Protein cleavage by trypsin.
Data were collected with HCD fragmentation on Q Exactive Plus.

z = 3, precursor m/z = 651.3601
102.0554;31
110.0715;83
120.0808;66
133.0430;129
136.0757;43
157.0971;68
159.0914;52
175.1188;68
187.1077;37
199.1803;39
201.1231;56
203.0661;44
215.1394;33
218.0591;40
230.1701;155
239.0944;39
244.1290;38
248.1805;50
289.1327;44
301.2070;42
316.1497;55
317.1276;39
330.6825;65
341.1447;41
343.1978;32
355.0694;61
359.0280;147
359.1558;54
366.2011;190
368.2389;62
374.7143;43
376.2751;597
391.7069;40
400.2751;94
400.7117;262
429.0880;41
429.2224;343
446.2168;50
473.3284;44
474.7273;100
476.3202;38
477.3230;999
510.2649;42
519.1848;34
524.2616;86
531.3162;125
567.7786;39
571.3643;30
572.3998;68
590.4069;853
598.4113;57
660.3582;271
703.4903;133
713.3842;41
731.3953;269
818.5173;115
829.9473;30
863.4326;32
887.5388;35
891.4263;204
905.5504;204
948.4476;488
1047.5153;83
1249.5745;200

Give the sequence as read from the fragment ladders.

The precursor at m/z 651.3601 with charge 3+ has a neutral mass of 1951.058 Da.

y ions: C-terminus first, starting mass water plus a proton (19.018):
y1 376.2751: +357.2573 = K(+229.16)
y2 477.3230: +101.0479 = T
y3 590.4069: +113.0839 = L/I
y4 703.4903: +113.0834 = L/I
y5 818.5173: +115.0270 = D
y6 905.5504: +87.0331 = S
From the last y ion to the whole peptide (MH+): 1046.52 = a gap that this step does not resolve

Starting from a proton (1.007), the b series reads from the N-terminus:
b1 301.2070: +300.1997 = A with the terminal +229.16
b2 400.2751: +99.0681 = V
b3 531.3162: +131.0411 = M
b4 660.3582: +129.0420 = E
b5 731.3953: +71.0371 = A
b6 891.4263: +160.0310 = C(+57.02)
b7 948.4476: +57.0213 = G
b8 1047.5153: +99.0677 = V
b10 1249.5745: +202.0592 = possibly A + M, or D + S (order not shown)

The match is [+229.1629]-AVMEAC[+57.0215]GVSDILTK[+229.1629] (calculated mass 1951.052 Da). Caveat: nothing in these steps tells L from I.

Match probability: 99%
Peak annotations: 102.0554: imm(E), 133.0430: imm(C(cam)), 157.0971: internal-GV, 187.1077: internal-VS, 203.0661: internal-SD, 215.1394: internal-LT, 218.0591: internal-C[+57.0215]G, 230.1701: intact tag, 244.1290: internal-GVS, 301.2070: b1, 316.1497: internal-SDI, 317.1276: internal-C[+57.0215]GV, 359.1558: internal-GVSD, 376.2751: y1, 400.2751: b2, 477.3230: y2, 531.3162: b3, 572.3998: y3-18, 590.4069: y3, 660.3582: b4, 703.4903: y4, 713.3842: b5-18, 731.3953: b5, 818.5173: y5, 863.4326: a6, 887.5388: y6-18, 891.4263: b6, 905.5504: y6, 948.4476: b7, 1047.5153: b8, 1249.5745: b10